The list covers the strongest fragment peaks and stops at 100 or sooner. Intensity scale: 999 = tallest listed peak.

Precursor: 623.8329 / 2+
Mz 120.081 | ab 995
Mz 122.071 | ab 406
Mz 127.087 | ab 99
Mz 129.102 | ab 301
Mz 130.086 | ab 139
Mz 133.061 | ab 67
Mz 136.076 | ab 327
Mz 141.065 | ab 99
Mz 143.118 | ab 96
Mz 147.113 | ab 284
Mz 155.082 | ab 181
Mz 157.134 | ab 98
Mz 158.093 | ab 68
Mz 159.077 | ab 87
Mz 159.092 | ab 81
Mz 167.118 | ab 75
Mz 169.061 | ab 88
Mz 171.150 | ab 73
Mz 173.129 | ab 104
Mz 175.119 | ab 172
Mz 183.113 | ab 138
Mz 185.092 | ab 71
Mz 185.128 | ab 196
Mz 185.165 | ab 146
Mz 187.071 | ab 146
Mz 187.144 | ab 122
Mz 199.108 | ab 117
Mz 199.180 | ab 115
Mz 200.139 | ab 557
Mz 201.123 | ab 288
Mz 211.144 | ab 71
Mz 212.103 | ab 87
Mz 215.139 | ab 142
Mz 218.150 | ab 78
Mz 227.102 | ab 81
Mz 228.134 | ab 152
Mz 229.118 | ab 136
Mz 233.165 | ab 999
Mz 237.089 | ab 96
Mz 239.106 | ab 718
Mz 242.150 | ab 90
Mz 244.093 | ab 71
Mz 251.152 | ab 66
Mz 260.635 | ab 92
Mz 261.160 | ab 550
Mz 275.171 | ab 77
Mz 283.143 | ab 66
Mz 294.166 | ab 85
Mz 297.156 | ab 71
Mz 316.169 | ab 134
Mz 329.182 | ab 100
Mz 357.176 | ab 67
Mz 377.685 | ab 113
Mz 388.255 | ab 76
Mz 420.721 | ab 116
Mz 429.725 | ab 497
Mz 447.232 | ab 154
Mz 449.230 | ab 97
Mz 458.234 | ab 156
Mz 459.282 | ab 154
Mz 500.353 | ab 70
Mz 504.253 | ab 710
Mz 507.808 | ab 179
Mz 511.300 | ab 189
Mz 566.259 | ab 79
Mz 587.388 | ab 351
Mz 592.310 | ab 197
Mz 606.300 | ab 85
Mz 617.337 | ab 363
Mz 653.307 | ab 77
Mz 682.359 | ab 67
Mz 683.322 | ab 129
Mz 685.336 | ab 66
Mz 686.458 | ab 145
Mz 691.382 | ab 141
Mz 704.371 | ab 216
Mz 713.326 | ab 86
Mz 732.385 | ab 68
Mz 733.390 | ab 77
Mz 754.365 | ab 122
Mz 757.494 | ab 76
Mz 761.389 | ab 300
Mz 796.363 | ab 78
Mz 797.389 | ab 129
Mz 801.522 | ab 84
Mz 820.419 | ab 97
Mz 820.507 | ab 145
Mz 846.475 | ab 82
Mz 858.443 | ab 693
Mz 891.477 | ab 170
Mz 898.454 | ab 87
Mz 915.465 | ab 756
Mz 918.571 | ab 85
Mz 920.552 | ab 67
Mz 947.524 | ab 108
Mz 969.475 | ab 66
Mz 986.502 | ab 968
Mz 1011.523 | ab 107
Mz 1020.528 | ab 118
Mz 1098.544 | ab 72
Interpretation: FLAGPGSLGGASGR
Estimated confidence: very high, 99%
Modifications: none
Chemical formula: C54H87N17O17
Precursor mass error: +3.7 ppm
Share of listed intensity explained: 50%
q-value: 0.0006
Protein: Cyclin-G-associated kinase (GAK, O14976)
Residues: 10-23
Neutral mass: 1245.651 Da
Residues the ladder does not order: F1-L2, G10-G13
Fragment ions:
  233.165 a2
  120.081 immonium F
  986.502 y12
  915.465 y11
  504.253 y6
  858.443 y10
  261.160 b2
  429.725 y10^2
  617.337 y7
  761.389 y9
  201.123 internal SL
  704.371 y8
  185.128 internal LA
  155.082 internal GP
  175.119 y1
  458.234 y11^2
  447.232 y5
  228.134 internal LGG
  183.113 internal SL-18
  420.721 y10-18^2
  173.129 internal SL-28
  127.087 internal GP-28
  141.065 internal AS-18
  157.134 internal LA-28
  449.230 y11-18^2
  242.150 internal LAG
  159.077 internal AS
  212.103 internal GPG
  158.093 y1-17
  969.475 y12-17

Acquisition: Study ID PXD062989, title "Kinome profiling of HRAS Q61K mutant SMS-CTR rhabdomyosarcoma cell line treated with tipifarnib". The sample was sourced from Homo sapiens. Recorded for this sample: strain: SMS-CTR; material: rhabdomyosarcoma cell line; genotype: HRAS Q61K mutant; extract: multiplexed kinase inhibitor bead enrichment. Proteins were cut into peptides with trypsin. The measurements used Q Exactive HF as the mass spectrometer and HCD for fragmentation.